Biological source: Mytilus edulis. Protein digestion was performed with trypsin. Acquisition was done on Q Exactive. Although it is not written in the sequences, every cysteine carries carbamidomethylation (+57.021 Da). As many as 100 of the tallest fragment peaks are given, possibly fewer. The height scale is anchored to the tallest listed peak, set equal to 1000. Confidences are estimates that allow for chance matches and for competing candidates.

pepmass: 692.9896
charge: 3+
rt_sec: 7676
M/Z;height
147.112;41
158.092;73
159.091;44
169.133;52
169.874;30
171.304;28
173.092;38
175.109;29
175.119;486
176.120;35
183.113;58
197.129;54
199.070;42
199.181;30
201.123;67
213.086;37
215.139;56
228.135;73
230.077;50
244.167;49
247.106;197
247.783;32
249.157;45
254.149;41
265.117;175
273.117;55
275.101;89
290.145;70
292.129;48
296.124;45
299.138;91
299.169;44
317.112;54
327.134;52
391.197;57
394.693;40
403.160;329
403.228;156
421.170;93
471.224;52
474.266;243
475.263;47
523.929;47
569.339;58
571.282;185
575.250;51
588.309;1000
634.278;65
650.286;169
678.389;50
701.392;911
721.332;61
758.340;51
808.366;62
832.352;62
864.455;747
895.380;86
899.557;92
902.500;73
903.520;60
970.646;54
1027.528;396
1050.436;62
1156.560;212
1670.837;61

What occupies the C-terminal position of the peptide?
Residue: arginine (R).

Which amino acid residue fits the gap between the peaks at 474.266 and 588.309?
For a gap of 114.043, the match is asparagine (N), with residue mass 114.043.

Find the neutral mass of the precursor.
The neutral mass is 2075.947 Da, from (m/z − 1.00728) × 3.

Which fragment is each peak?
158.092 y1-NH3; 175.119 y1; 228.135 internal LN; 230.077 internal ND; 265.117 a2; 273.117 y2-NH3; 275.101 b2-H2O; 290.145 y2; 292.129 internal YQ; 299.138 internal YY-CO; 299.169 internal LNA; 327.134 internal YY; 391.197 internal YLN; 403.160 b3-H2O; 403.228 y3; 421.170 b3; 474.266 y4; 571.282 y5-NH3; 588.309 y5; 701.392 y6; 832.352 b7-H2O; 864.455 y7; 1050.436 b9; 1156.560 y9

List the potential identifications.
EYQLNDSAEYYLNALDR
Chance of being right: 99%
Close rivals: none found

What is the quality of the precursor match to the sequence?
Calculated m/z 692.9885 implies an error of +1.6 ppm.